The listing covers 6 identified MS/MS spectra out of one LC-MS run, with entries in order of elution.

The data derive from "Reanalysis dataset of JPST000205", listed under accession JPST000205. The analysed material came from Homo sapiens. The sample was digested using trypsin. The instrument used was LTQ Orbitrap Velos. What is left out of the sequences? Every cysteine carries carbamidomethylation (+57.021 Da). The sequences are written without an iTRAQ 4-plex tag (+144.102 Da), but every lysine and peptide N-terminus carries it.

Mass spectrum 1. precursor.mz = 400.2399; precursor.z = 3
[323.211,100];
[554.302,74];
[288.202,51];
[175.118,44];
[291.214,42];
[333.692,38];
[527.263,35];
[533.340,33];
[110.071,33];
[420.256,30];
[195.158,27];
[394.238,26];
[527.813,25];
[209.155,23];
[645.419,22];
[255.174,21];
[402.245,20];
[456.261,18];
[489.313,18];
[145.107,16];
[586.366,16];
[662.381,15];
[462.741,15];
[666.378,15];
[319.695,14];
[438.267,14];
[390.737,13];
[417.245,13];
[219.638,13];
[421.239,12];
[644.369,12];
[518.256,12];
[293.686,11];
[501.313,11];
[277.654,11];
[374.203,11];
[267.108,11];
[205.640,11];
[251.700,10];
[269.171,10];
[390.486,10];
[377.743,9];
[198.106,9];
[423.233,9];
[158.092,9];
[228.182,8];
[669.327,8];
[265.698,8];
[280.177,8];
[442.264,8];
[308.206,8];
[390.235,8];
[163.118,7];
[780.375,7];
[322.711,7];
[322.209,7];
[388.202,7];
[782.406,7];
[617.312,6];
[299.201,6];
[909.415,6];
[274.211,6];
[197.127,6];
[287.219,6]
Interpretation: KLDHEIR [0.95]
Mods: only the fixed ones | Intensity explained: 41% | Bonds covered: 6 of 6
Peaks accounted for:
[323.211,100] "b(3)^2+";
[554.302,74] "y(4)";
[288.202,51] "y(2)";
[175.118,44] "y(1)";
[291.214,42] "unknown";
[333.692,38] "unknown";
[527.263,35] "unknown";
[533.340,33] "unknown";
[110.071,33] "imm H";
[420.256,30] "unknown";
[195.158,27] "unknown";
[394.238,26] "precursor-H2O^3+";
[527.813,25] "unknown";
[209.155,23] "b(1)^2+";
[645.419,22] "b(3)";
[255.174,21] "unknown";
[402.245,20] "unknown";
[456.261,18] "b(5)^2+";
[489.313,18] "unknown";
[145.107,16] "tag ion";
[586.366,16] "unknown";
[662.381,15] "unknown";
[462.741,15] "unknown";
[666.378,15] "unknown";
[319.695,14] "unknown";
[438.267,14] "unknown";
[390.737,13] "unknown";
[417.245,13] "y(3)";
[219.638,13] "unknown";
[421.239,12] "unknown";
[644.369,12] "unknown";
[518.256,12] "unknown";
[293.686,11] "unknown";
[501.313,11] "unknown";
[277.654,11] "y(4)^2+";
[374.203,11] "unknown";
[267.108,11] "unknown";
[205.640,11] "unknown";
[251.700,10] "unknown";
[269.171,10] "unknown";
[390.486,10] "unknown";
[377.743,9] "unknown";
[198.106,9] "unknown";
[423.233,9] "unknown";
[158.092,9] "y(1)-NH3";
[228.182,8] "unknown";
[669.327,8] "y(5)";
[265.698,8] "b(2)^2+";
[280.177,8] "unknown";
[442.264,8] "unknown";
[308.206,8] "unknown";
[390.235,8] "unknown";
[163.118,7] "unknown";
[780.375,7] "unknown";
[322.711,7] "unknown";
[322.209,7] "unknown";
[388.202,7] "unknown";
[782.406,7] "y(6)";
[617.312,6] "unknown";
[299.201,6] "unknown";
[909.415,6] "unknown";
[274.211,6] "unknown";
[197.127,6] "unknown";
[287.219,6] "unknown"

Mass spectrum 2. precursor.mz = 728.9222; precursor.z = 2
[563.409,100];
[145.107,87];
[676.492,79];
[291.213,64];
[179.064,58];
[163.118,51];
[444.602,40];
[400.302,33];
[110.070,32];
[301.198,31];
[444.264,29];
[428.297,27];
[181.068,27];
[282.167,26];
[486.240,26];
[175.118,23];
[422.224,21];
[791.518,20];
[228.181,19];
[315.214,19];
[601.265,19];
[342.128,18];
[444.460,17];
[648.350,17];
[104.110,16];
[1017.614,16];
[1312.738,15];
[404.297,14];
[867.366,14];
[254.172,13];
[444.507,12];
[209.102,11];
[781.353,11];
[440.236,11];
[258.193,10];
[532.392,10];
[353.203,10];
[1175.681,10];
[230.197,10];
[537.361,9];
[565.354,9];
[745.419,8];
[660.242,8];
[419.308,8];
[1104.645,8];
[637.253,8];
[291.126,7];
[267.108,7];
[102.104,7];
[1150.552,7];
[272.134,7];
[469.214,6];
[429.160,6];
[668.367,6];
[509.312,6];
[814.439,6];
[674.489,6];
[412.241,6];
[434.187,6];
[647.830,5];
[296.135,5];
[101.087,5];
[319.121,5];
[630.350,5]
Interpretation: HASPEDIKK [0.99]
Mods: only the fixed ones | Intensity explained: 45% | Bonds covered: 7 of 8
Peaks accounted for:
[563.409,100] "y(2)";
[145.107,87] "tag ion";
[676.492,79] "y(3)";
[291.213,64] "y(1)";
[179.064,58] "unknown";
[163.118,51] "unknown";
[444.602,40] "unknown";
[400.302,33] "unknown";
[110.070,32] "imm H";
[301.198,31] "unknown";
[444.264,29] "unknown";
[428.297,27] "unknown";
[181.068,27] "unknown";
[282.167,26] "b(1)";
[486.240,26] "unknown";
[175.118,23] "unknown";
[422.224,21] "b(3)-H2O";
[791.518,20] "y(4)";
[228.181,19] "unknown";
[315.214,19] "unknown";
[601.265,19] "unknown";
[342.128,18] "int(PED)";
[444.460,17] "unknown";
[648.350,17] "unknown";
[104.110,16] "unknown";
[1017.614,16] "y(6)";
[1312.738,15] "unknown";
[404.297,14] "unknown";
[867.366,14] "unknown";
[254.172,13] "a(1)";
[444.507,12] "unknown";
[209.102,11] "unknown";
[781.353,11] "b(6)";
[440.236,11] "b(3)";
[258.193,10] "unknown";
[532.392,10] "unknown";
[353.203,10] "b(2)";
[1175.681,10] "y(8)";
[230.197,10] "unknown";
[537.361,9] "unknown";
[565.354,9] "unknown";
[745.419,8] "unknown";
[660.242,8] "unknown";
[419.308,8] "unknown";
[1104.645,8] "y(7)";
[637.253,8] "unknown";
[291.126,7] "unknown";
[267.108,7] "unknown";
[102.104,7] "unknown";
[1150.552,7] "unknown";
[272.134,7] "unknown";
[469.214,6] "unknown";
[429.160,6] "int(SPED)";
[668.367,6] "unknown";
[509.312,6] "y(6)^2+";
[814.439,6] "unknown";
[674.489,6] "unknown";
[412.241,6] "a(3)";
[434.187,6] "unknown";
[647.830,5] "unknown";
[296.135,5] "unknown";
[101.087,5] "unknown";
[319.121,5] "unknown";
[630.350,5] "int(EDIK)"

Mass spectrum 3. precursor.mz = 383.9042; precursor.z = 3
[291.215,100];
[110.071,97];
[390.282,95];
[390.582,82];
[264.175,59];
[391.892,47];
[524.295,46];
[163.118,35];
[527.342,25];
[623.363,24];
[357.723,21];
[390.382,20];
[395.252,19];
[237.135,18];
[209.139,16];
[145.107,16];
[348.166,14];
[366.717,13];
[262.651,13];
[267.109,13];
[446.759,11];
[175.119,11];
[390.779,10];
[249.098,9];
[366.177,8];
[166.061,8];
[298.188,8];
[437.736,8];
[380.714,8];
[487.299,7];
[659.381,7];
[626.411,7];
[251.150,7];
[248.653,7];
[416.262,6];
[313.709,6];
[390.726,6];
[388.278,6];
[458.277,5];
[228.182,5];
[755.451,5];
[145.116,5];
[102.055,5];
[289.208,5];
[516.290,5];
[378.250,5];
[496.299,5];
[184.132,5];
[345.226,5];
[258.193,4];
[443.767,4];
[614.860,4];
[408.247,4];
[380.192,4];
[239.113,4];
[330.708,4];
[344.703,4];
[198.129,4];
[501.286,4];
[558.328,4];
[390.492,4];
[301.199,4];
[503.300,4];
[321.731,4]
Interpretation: IHEVHVK [0.99]
Mods: only the fixed ones | Intensity explained: 61% | Bonds covered: 6 of 6
Peaks accounted for:
[291.215,100] "y(1)";
[110.071,97] "imm H";
[390.282,95] "y(2)";
[390.582,82] "unknown";
[264.175,59] "y(3)^2+";
[391.892,47] "unknown";
[524.295,46] "b(3)";
[163.118,35] "unknown";
[527.342,25] "y(3)";
[623.363,24] "b(4)";
[357.723,21] "unknown";
[390.382,20] "unknown";
[395.252,19] "b(2)";
[237.135,18] "int(VH)";
[209.139,16] "int(VH-CO)";
[145.107,16] "tag ion";
[348.166,14] "int(HEV-H2O)";
[366.717,13] "unknown";
[262.651,13] "b(3)^2+";
[267.109,13] "int(HE)";
[446.759,11] "y(6)^2+";
[175.119,11] "unknown";
[390.779,10] "unknown";
[249.098,9] "int(HE-H2O)";
[366.177,8] "int(HEV)";
[166.061,8] "unknown";
[298.188,8] "unknown";
[437.736,8] "unknown";
[380.714,8] "b(5)^2+";
[487.299,7] "unknown";
[659.381,7] "unknown";
[626.411,7] "y(4)";
[251.150,7] "unknown";
[248.653,7] "unknown";
[416.262,6] "unknown";
[313.709,6] "y(4)^2+";
[390.726,6] "unknown";
[388.278,6] "unknown";
[458.277,5] "unknown";
[228.182,5] "unknown";
[755.451,5] "y(5)";
[145.116,5] "unknown";
[102.055,5] "imm E";
[289.208,5] "unknown";
[516.290,5] "unknown";
[378.250,5] "unknown";
[496.299,5] "a(3)";
[184.132,5] "unknown";
[345.226,5] "unknown";
[258.193,4] "b(1)";
[443.767,4] "unknown";
[614.860,4] "unknown";
[408.247,4] "unknown";
[380.192,4] "unknown";
[239.113,4] "int(HE-CO)";
[330.708,4] "unknown";
[344.703,4] "unknown";
[198.129,4] "b(2)^2+";
[501.286,4] "unknown";
[558.328,4] "unknown";
[390.492,4] "unknown";
[301.199,4] "unknown";
[503.300,4] "unknown";
[321.731,4] "unknown"

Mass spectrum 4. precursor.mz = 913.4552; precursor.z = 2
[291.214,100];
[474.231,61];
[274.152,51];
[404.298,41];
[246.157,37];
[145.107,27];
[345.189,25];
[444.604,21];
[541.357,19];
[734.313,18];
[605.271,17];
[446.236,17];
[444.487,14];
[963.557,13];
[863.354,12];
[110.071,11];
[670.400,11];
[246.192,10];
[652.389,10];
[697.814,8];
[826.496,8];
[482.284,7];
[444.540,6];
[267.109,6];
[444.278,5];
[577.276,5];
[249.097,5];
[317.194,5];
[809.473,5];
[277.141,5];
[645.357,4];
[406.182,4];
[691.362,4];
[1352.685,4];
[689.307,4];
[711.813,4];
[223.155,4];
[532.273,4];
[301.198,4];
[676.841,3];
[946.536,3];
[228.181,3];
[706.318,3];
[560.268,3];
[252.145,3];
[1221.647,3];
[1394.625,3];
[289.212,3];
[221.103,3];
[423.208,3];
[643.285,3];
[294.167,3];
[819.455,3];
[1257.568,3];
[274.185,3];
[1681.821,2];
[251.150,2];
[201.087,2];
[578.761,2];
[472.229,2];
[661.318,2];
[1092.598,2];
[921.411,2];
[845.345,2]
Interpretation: EAEMEEHREHIK [0.99]
Mods: only the fixed ones | Intensity explained: 82% | Bonds covered: 11 of 11
Peaks accounted for:
[291.214,100] "y(1)";
[474.231,61] "b(3)";
[274.152,51] "b(1)";
[404.298,41] "y(2)";
[246.157,37] "a(1)";
[145.107,27] "tag ion";
[345.189,25] "b(2)";
[444.604,21] "unknown";
[541.357,19] "y(3)";
[734.313,18] "b(5)";
[605.271,17] "b(4)";
[446.236,17] "a(3)";
[444.487,14] "unknown";
[963.557,13] "y(6)";
[863.354,12] "b(6)";
[110.071,11] "imm H";
[670.400,11] "y(4)";
[246.192,10] "unknown";
[652.389,10] "y(4)-H2O";
[697.814,8] "unknown";
[826.496,8] "y(5)";
[482.284,7] "y(6)^2+";
[444.540,6] "unknown";
[267.109,6] "int(EH)";
[444.278,5] "unknown";
[577.276,5] "a(4)";
[249.097,5] "int(EH-H2O)";
[317.194,5] "a(2)";
[809.473,5] "y(5)-NH3";
[277.141,5] "unknown";
[645.357,4] "unknown";
[406.182,4] "unknown";
[691.362,4] "unknown";
[1352.685,4] "y(9)";
[689.307,4] "unknown";
[711.813,4] "b(10)^2+";
[223.155,4] "int(HI-CO)";
[532.273,4] "unknown";
[301.198,4] "unknown";
[676.841,3] "y(9)^2+";
[946.536,3] "y(6)-NH3";
[228.181,3] "unknown";
[706.318,3] "a(5)";
[560.268,3] "int(HREH)";
[252.145,3] "unknown";
[1221.647,3] "y(8)";
[1394.625,3] "unknown";
[289.212,3] "unknown";
[221.103,3] "unknown";
[423.208,3] "int(EHR)";
[643.285,3] "b(9)^2+";
[294.167,3] "int(HR)";
[819.455,3] "unknown";
[1257.568,3] "unknown";
[274.185,3] "y(1)-NH3";
[1681.821,2] "unknown";
[251.150,2] "int(HI)";
[201.087,2] "int(AE)";
[578.761,2] "b(8)^2+";
[472.229,2] "unknown";
[661.318,2] "unknown";
[1092.598,2] "y(7)";
[921.411,2] "unknown";
[845.345,2] "b(6)-H2O"

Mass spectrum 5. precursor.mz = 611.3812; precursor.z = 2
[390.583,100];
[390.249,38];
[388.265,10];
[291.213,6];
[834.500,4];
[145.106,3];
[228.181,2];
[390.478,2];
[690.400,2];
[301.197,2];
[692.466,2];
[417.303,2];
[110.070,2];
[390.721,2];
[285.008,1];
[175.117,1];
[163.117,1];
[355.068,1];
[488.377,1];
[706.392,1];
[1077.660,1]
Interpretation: KVGFNPK [0.90]
Mods: only the fixed ones | Intensity explained: 15% | Bonds covered: 4 of 6
Peaks accounted for:
[390.583,100] "unknown";
[390.249,38] "unknown";
[388.265,10] "y(2)";
[291.213,6] "y(1)";
[834.500,4] "b(5)";
[145.106,3] "tag ion";
[228.181,2] "unknown";
[390.478,2] "unknown";
[690.400,2] "unknown";
[301.197,2] "unknown";
[692.466,2] "unknown";
[417.303,2] "b(1)";
[110.070,2] "unknown";
[390.721,2] "unknown";
[285.008,1] "unknown";
[175.117,1] "unknown";
[163.117,1] "unknown";
[355.068,1] "unknown";
[488.377,1] "a(2)";
[706.392,1] "y(5)";
[1077.660,1] "unknown"

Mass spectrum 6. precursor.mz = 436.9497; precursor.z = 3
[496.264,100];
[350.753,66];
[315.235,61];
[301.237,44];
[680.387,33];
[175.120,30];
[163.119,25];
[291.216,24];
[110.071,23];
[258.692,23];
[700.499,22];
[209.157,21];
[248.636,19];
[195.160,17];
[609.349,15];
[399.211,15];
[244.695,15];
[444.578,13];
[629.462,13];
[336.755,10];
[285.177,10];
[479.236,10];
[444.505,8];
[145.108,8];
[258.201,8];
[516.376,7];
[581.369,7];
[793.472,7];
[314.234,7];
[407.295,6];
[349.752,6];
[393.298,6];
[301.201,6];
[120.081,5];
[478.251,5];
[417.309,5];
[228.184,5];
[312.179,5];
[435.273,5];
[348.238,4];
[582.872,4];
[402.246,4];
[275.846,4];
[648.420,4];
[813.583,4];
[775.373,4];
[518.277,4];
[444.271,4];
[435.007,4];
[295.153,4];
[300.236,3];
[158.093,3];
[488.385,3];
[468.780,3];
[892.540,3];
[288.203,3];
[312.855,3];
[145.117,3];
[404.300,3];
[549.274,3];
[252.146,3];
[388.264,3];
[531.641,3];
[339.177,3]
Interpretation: KVLALPSHR [0.99]
Mods: only the fixed ones | Intensity explained: 64% | Bonds covered: 8 of 8
Peaks accounted for:
[496.264,100] "y(4)";
[350.753,66] "b(4)^2+";
[315.235,61] "b(3)^2+";
[301.237,44] "unknown";
[680.387,33] "y(6)";
[175.120,30] "y(1)";
[163.119,25] "unknown";
[291.216,24] "unknown";
[110.071,23] "imm H";
[258.692,23] "b(2)^2+";
[700.499,22] "b(4)";
[209.157,21] "b(1)^2+";
[248.636,19] "y(4)^2+";
[195.160,17] "unknown";
[609.349,15] "y(5)";
[399.211,15] "y(3)";
[244.695,15] "unknown";
[444.578,13] "unknown";
[629.462,13] "b(3)";
[336.755,10] "unknown";
[285.177,10] "unknown";
[479.236,10] "y(4)-NH3";
[444.505,8] "unknown";
[145.108,8] "tag ion";
[258.201,8] "unknown";
[516.376,7] "b(2)";
[581.369,7] "unknown";
[793.472,7] "y(7)";
[314.234,7] "unknown";
[407.295,6] "b(5)^2+";
[349.752,6] "unknown";
[393.298,6] "unknown";
[301.201,6] "unknown";
[120.081,5] "unknown";
[478.251,5] "y(4)-H2O";
[417.309,5] "b(1)";
[228.184,5] "unknown";
[312.179,5] "y(2)";
[435.273,5] "unknown";
[348.238,4] "unknown";
[582.872,4] "unknown";
[402.246,4] "unknown";
[275.846,4] "unknown";
[648.420,4] "unknown";
[813.583,4] "b(5)";
[775.373,4] "unknown";
[518.277,4] "unknown";
[444.271,4] "unknown";
[435.007,4] "unknown";
[295.153,4] "y(2)-NH3";
[300.236,3] "unknown";
[158.093,3] "y(1)-NH3";
[488.385,3] "a(2)";
[468.780,3] "unknown";
[892.540,3] "y(8)";
[288.203,3] "unknown";
[312.855,3] "unknown";
[145.117,3] "unknown";
[404.300,3] "unknown";
[549.274,3] "unknown";
[252.146,3] "unknown";
[388.264,3] "unknown";
[531.641,3] "unknown";
[339.177,3] "unknown"